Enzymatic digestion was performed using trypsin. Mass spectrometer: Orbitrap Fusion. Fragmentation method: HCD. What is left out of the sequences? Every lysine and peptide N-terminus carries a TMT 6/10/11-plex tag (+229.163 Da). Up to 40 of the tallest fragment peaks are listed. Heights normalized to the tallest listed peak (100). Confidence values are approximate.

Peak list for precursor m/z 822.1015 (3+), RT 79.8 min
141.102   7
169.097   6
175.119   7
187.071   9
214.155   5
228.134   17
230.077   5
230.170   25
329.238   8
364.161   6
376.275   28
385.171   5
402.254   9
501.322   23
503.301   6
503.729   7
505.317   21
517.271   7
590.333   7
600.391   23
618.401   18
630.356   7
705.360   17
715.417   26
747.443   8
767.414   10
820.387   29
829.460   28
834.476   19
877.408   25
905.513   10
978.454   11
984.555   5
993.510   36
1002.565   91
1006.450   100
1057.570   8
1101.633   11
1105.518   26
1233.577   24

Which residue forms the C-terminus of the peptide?
Arginine, i.e. R.

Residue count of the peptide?
It contains 20 residues.

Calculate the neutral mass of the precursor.
Subtract 1.00728 from the m/z and multiply the result by 3: 2463.283 Da.

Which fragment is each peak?
y1 +R (175.119) | y4 +NVE (517.271) | y5 +I (630.356) | y6 +H (767.414) | y8 +PE (993.510) | b2 +AT (402.254) | b3 +V (501.322) | b4 +V (600.391) | b5 +D (715.417) | b6 +N (829.460) | b8 +LD (1057.570) | int(PEH) (364.161) | whole tag (230.170)

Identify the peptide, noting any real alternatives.
ATVVDNLDATEIPEHINVER (prob. 99%)

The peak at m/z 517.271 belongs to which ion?
The annotation at m/z 517.271 is y4, which stands for the last 4 residues (NVER), charge 1+.

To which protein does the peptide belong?
Myosin-VIIa (ck, Q9V3Z6), residues 333 to 352.